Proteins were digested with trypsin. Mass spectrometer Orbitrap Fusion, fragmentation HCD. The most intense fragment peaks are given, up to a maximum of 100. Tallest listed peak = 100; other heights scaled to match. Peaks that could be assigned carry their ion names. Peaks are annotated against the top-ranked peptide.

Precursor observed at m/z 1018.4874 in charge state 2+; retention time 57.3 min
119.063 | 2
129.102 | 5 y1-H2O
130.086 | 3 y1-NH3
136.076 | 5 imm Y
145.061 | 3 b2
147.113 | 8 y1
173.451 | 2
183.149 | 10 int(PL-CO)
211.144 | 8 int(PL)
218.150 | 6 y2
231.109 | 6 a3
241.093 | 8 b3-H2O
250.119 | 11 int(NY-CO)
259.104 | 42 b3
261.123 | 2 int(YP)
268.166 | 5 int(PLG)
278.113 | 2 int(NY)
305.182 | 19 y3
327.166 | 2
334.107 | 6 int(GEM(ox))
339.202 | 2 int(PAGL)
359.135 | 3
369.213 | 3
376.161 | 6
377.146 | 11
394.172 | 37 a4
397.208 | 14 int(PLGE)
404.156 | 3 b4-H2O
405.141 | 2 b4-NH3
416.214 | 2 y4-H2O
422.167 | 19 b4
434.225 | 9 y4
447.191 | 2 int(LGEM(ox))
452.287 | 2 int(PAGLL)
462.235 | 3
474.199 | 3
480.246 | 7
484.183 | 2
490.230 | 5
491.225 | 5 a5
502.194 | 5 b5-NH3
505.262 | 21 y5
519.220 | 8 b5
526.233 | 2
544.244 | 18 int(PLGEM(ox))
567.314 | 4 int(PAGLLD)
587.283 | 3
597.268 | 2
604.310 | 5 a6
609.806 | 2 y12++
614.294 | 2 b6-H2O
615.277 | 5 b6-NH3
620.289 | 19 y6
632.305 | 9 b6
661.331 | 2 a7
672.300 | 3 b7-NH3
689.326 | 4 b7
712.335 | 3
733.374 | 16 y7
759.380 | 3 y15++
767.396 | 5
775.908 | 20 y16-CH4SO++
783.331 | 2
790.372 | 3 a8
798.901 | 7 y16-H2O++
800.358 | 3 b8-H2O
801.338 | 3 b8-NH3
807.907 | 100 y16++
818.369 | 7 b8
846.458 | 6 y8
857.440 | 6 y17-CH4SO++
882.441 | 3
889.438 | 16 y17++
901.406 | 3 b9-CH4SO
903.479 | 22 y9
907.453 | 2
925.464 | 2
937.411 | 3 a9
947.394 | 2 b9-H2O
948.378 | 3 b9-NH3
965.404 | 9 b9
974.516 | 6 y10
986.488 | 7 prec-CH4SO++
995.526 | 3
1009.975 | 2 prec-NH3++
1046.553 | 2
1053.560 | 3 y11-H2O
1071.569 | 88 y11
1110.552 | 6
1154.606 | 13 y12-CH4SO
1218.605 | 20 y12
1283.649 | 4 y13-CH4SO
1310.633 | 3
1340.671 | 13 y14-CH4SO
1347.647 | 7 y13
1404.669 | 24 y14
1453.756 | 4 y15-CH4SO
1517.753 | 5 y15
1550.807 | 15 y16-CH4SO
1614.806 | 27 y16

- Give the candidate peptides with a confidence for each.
  1. GSNYPLGEM(ox)PAGLLDAESAK: 0.99